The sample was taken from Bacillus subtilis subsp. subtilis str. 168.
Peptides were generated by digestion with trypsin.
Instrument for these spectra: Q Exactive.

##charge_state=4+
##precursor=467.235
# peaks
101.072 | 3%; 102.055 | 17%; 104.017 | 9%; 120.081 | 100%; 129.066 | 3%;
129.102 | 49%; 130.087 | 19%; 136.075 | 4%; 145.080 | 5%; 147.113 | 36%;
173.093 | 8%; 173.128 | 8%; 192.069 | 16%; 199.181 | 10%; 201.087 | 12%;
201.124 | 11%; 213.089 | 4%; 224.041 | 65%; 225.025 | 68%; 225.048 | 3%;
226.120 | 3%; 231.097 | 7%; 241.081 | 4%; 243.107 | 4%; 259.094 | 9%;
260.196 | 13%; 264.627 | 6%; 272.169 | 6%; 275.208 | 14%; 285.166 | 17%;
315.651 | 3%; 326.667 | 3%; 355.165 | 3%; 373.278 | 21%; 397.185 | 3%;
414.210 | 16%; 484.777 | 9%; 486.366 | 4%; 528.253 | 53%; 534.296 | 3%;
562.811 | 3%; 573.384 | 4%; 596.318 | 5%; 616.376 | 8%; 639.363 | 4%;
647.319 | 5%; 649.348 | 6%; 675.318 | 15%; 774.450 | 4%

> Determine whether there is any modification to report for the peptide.
Yes, namely oxidation on M10.

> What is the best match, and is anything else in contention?
RQENFAEEVM[Oxidation]NQVKK, 99%

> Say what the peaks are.
120.081 imm F | 528.253 b4 | 129.102 y1-H2O | 147.113 y1 | 130.087 y1-NH3 | 102.055 imm E | 285.166 b2 | 414.210 b3 | 675.318 b5 | 275.208 y2 | 201.087 int AE | 259.094 int EE | 616.376 y5 | 173.093 int AE-CO | 231.097 int EE-CO | 264.627 b4 2+ | 241.081 int EE-H2O | 243.107 int NQ | 397.185 b3-NH3 | 101.072 imm Q